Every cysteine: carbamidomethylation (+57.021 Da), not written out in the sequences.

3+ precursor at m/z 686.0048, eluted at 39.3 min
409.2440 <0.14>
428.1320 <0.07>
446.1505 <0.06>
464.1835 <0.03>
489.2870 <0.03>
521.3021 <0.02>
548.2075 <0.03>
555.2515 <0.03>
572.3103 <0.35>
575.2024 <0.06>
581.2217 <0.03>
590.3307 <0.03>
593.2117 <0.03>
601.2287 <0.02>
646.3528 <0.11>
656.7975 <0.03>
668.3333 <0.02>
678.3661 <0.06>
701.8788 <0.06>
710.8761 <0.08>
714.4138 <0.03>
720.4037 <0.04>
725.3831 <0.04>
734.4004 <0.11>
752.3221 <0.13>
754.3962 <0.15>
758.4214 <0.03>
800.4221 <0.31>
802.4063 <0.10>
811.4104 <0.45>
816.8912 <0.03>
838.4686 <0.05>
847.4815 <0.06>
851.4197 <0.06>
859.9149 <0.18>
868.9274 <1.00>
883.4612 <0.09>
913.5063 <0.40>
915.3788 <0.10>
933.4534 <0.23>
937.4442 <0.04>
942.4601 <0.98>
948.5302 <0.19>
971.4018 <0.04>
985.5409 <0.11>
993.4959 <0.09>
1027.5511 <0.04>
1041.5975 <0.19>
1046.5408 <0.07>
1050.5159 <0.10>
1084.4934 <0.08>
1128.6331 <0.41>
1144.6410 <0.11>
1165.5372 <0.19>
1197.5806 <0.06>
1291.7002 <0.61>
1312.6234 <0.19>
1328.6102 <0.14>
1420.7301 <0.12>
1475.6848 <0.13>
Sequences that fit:
1. ATFDNSEYSKLIDYYVK [99%]
Modified residues: none | Molecular formula: C95H138N20O31 | Matched intensity: 67% | Backbone bonds with an ion: 12 of 16 | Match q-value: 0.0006 | Measured neutral mass: 2054.993 Da | Order taken from the database: A1-T2, I12-D13, Y15-K17
Fragment annotation:
mz,ion
868.9274,y14(2+)
942.4601,y15(2+)
1291.7002,y10
811.4104,y13(2+)
1128.6331,y9
913.5063,y7
572.3103,y4
800.4221,y6
933.4534,y15-H2O(2+)
1041.5975,y8
859.9149,y14-H2O(2+)
754.3962,y12(2+)
409.2440,y3
1420.7301,y11
646.3528,y10(2+)
802.4063,y13-H2O(2+)
710.8761,y11(2+)
446.1505,int. DNSE
521.3021,y8(2+)

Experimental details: Biological source: Arabidopsis thaliana. Conditions of this sample: strain: Col-0; time: 2.5 weeks growth; medium: soil, 16 hour photoperiod. The proteins had been digested by trypsin. Data were collected on Q Exactive.